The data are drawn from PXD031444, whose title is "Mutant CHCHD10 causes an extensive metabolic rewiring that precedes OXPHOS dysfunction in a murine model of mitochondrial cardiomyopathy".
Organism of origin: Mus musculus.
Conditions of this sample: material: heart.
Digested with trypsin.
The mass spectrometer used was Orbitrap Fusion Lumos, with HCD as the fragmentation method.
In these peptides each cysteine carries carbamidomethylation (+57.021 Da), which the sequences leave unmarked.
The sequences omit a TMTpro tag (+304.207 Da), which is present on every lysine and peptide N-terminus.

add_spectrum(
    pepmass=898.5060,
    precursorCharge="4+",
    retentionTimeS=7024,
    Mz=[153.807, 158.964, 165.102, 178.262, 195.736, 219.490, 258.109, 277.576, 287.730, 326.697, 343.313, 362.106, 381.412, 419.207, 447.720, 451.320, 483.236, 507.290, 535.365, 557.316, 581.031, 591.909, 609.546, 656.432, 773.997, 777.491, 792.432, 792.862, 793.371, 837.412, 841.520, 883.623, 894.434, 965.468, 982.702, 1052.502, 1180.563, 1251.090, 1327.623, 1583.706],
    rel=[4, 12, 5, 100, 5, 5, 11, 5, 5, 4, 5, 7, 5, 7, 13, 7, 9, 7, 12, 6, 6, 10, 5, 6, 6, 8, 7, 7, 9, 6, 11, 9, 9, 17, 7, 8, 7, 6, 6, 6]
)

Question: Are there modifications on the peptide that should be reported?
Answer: Nope.

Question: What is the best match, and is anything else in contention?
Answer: AMSQDGASQFQEVILQELELSVKK, confident, 99%

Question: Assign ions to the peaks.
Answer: 451.320 [y1+], 507.290 [b2+], 535.365 [y4++], 591.909 [y5++], 656.432 [y6++], 777.491 [y8++], 837.412 [b5+], 841.520 [y9++], 883.623 [y2+], 894.434 [b6+], 965.468 [b7+], 982.702 [y3+], 1052.502 [b8+], 1180.563 [b9+], 1327.623 [b10+]

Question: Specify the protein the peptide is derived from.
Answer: UTP--glucose-1-phosphate uridylyltransferase (Ugp2, Q91ZJ5), residues 11 to 34.

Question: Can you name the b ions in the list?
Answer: b2, b5, b6, b7, b8, b9 and b10.

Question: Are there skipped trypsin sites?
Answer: 1; cleavage was missed after K23.

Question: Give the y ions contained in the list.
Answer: y1, y2, y3, y4, y5, y6, y8 and y9.